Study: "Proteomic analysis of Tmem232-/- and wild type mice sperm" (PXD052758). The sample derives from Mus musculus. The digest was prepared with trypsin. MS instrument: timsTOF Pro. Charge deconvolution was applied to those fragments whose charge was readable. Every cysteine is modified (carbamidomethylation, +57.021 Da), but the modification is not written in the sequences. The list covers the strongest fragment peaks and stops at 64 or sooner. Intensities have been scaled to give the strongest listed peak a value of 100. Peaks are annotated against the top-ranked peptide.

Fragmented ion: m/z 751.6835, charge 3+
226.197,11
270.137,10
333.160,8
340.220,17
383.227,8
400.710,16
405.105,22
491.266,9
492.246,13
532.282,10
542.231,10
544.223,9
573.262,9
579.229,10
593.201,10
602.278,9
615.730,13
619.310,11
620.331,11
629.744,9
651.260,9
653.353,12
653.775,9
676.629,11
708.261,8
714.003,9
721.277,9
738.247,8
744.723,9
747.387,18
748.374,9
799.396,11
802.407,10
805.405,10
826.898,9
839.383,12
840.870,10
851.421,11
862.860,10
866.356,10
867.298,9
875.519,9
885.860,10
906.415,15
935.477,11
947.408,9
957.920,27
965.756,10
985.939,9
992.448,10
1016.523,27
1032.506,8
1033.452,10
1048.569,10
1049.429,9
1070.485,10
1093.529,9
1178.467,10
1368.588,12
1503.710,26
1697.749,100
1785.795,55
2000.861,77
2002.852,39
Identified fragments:
532.28,y4
619.31,y5 +S
1697.75,y14
2000.86,y17 +SES
340.22,b3 +(+26.02)-LLS
653.35,b6 +ESP
602.28,y5-NH3
840.87,y14-NH3²⁺
405.11,internal CDE
Match: (+26.02)-LLSESPFSCDELTESDNKR
Confidence in the match: 25%
Neutral mass: 2252.029 Da